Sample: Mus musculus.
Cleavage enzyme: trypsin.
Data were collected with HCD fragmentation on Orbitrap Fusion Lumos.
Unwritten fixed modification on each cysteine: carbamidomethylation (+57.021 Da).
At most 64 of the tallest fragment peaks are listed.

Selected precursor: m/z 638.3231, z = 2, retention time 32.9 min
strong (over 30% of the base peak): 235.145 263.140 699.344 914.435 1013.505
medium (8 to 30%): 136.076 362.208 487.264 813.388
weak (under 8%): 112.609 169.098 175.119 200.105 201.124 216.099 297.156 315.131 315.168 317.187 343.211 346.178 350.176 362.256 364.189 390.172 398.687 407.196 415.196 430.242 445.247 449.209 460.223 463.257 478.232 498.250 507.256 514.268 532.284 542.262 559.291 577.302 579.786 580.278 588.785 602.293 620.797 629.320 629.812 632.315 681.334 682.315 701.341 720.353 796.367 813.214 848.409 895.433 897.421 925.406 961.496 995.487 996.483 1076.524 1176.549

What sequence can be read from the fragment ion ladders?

The neutral mass is 1274.632 Da for the 2+ precursor at m/z 638.3231.

y series (read from the C-terminus; start 19.018, water plus a proton):
y1 175.119: +156.101 = R
y3 343.211: +168.092 = a gap that could be A + P
y4 430.242: +87.031 = S
y5 487.264: +57.022 = G
y6 602.293: +115.029 = D
y7 699.344: +97.051 = P
y8 813.388: +114.044 = N
y9 914.435: +101.047 = T
y10 1013.505: +99.070 = V
MH+ - last y ion: 262.13 = a gap that could be V + Y

b series | from N-terminus | start H+ (1.007):
b2 263.140: +262.133 = a gap that could be V + Y
b3 362.208: +99.068 = V
b4 463.257: +101.049 = T
b5 577.302: +114.045 = N

Reading, N- to C-terminus: {262.133}VTNPDGS{168.092}R (unresolved stretches are given as masses).

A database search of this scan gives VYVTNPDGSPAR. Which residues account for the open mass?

- VY: calculated 262.132, observed 262.133
- PA: calculated 168.090, observed 168.092
Its calculated mass is 1274.626 Da, and the precursor gives 1274.632.

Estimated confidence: 0.99
Matched peaks:
136.076	immonium Y
169.098	PA internal
175.119	y1
201.124	VT internal
216.099	TN internal
235.145	a2
263.140	b2
297.156	VTN-H2O internal
315.168	VTN internal
343.211	y3
346.178	YVT-H2O internal
350.176	y7 2+
362.208	b3
364.189	YVT internal
398.687	y8-NH3 2+
407.196	y8 2+
430.242	y4
445.247	b4-H2O
449.209	y9-NH3 2+
463.257	b4
478.232	YVTN internal
487.264	y5
498.250	y10-H2O 2+
507.256	y10 2+
559.291	b5-H2O
577.302	b5
579.786	y11-H2O 2+
580.278	y11-NH3 2+
588.785	y11 2+
602.293	y6
629.320	p-H2O 2+
629.812	p-NH3 2+
681.334	y7-H2O
682.315	y7-NH3
699.344	y7
796.367	y8-NH3
813.388	y8
914.435	y9
995.487	y10-H2O
996.483	y10-NH3
1013.505	y10